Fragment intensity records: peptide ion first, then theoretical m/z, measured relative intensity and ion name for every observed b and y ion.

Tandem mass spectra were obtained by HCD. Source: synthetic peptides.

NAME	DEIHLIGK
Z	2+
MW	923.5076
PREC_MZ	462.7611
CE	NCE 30
peak	m/z	Int. %	Ion
1	147.113	100	y1
2	204.134	59	y2
3	245.077	57	b2
4	567.361	55	y5
5	340.726	36	y6++
6	680.445	34	y6
7	389.708	33	b7++
8	608.304	31	b5
9	495.220	28	b4
10	430.302	24	y4
11	317.218	21	y3
12	721.388	16	b6
13	405.248	9	y7++

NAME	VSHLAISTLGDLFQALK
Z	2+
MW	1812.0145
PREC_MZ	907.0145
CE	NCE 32
peak	m/z	Int. %	Ion
1	324.167	100	b3
2	1192.657	89	y11
3	1376.778	77	y13
4	508.288	74	b5
5	437.251	52	b4
6	1305.741	44	y12
7	891.493	35	y8
8	621.372	34	b6
9	1105.625	28	y10
10	1489.862	24	y14
11	813.964	21	y15++
12	606.361	20	y5
13	1004.578	18	y9
14	331.234	15	y3
15	719.445	14	y6
16	490.282	14	b10++
17	459.293	13	y4
18	147.113	11	y1
19	1207.668	11	b12
20	1094.584	9	b11
21	708.404	8	b7
22	260.197	8	y2
23	547.796	4	b11++
24	922.536	4	b9
25	604.338	3	b12++
26	857.480	3	y16++

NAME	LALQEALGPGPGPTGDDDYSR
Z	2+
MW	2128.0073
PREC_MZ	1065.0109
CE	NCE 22
peak	m/z	Int. %	Ion
1	1390.587	100	y14
2	1333.566	99	y13
3	796.456	55	b8
4	739.435	53	b7
5	626.351	46	b6
6	1179.491	27	y11
7	916.408	20	y18++
8	1503.671	19	y15
9	972.950	15	y19++
10	555.314	14	b5
11	950.531	14	b10
12	1574.708	10	y16
13	426.271	10	b4
14	655.268	8	y5
15	827.317	8	y7
16	175.119	7	y1
17	1025.417	7	y9
18	262.151	7	y2

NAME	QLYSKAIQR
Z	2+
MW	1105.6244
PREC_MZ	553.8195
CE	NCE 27
peak	m/z	Int. %	Ion
1	865.489	100	y7
2	702.426	58	y6
3	487.299	50	y4
4	433.248	44	y7++
5	242.150	39	b2
6	615.394	24	y5
7	489.790	23	y8++
8	416.262	16	y3
9	175.119	15	y1
10	405.213	14	b3
11	351.716	12	y6++
12	303.178	11	y2
13	978.573	5	y8
14	492.245	3	b4
15	691.377	3	b6
16	308.200	3	y5++
17	932.520	2	b8
18	620.340	2	b5
19	804.461	2	b7

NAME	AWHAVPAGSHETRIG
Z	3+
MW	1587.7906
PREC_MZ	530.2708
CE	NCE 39
peak	m/z	Int. %	Ion
1	512.762	100	y10++
2	1024.517	54	y10
3	575.315	52	y5
4	446.272	39	y4
5	395.183	32	b3
6	356.690	31	y6++
7	856.427	28	y8
8	712.374	24	y6
9	927.464	23	y9
10	466.220	20	b4
11	464.236	19	y9++
12	428.717	17	y8++
13	565.288	12	b5
14	400.206	10	y7++
15	799.406	9	y7
16	562.296	9	y11++
17	1123.585	7	y11
18	189.123	4	y2
19	258.124	4	b2

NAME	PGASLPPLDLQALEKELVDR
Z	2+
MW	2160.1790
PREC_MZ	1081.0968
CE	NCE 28
peak	m/z	Int. %	Ion
1	868.483	100	y15++
2	426.235	16	b5
3	1072.600	15	y9
4	1735.959	11	y15
5	1313.742	7	y11
6	175.119	7	y1
7	848.451	6	b9
8	313.151	5	b4
9	226.119	4	b3
10	925.025	4	y16++
11	523.287	4	b6
12	968.541	3	y17++
13	759.436	2	y6
14	1004.060	2	y18++
15	1428.769	2	y12
16	888.479	2	y7
17	1638.906	2	y14
18	290.146	2	y2
19	631.341	2	y5
20	1200.658	2	y10
21	1032.570	2	y19++
22	733.424	2	b8
23	1001.563	1	y8
24	502.298	1	y4
25	819.957	1	y14++
26	1089.594	1	b11
27	155.081	1	b2

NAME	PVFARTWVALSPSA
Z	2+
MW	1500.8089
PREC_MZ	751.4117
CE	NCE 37
peak	m/z	Int. %	Ion
1	274.140	100	y3
2	1028.568	41	b9
3	957.531	40	b8
4	858.462	29	b7
5	197.128	25	b2
6	177.087	24	y2
7	1228.684	21	b11
8	1141.652	20	b10
9	1158.627	19	y11
10	429.735	18	b7++
11	361.172	18	y4
12	571.329	15	b10++
13	571.335	15	b5
14	479.269	13	b8++
15	1305.695	12	y12
16	344.197	9	b3
17	514.787	9	b9++
18	672.383	6	b6
19	1087.589	6	y10
20	415.234	2	b4

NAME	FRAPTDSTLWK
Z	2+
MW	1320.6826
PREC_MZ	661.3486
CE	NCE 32
peak	m/z	Int. %	Ion
1	989.505	100	b9
2	333.192	73	y2
3	688.341	45	b6
4	147.113	43	y1
5	876.421	35	b8
6	1175.584	31	b10
7	634.356	19	y5
8	1018.520	10	y9
9	304.177	9	b2
10	588.296	9	b10++
11	947.483	7	y8
12	446.276	6	y3
13	775.373	6	b7
14	438.714	4	b8++
15	375.214	4	b3
16	547.324	3	y4
17	495.256	2	b9++
18	344.674	2	b6++
19	388.190	2	b7++
20	587.814	2	y10++
21	573.314	1	b5
22	850.430	1	y7
23	474.245	1	y8++
24	749.383	1	y6

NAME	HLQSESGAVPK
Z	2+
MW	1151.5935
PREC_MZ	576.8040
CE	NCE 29
peak	m/z	Int. %	Ion
1	244.166	100	y2
2	909.442	77	b9
3	902.458	42	y9
4	251.150	41	b2
5	810.374	34	b8
6	1015.542	18	y10
7	774.399	12	y8
8	343.234	5	y3
9	147.113	5	y1
10	379.209	5	b3
11	739.337	4	b7
12	595.283	4	b5
13	558.325	4	y6
14	405.691	3	b8++
15	682.315	2	b6
16	471.293	1	y5
17	503.751	1	b10++
18	508.275	1	y10++
19	466.241	1	b4
20	370.172	1	b7++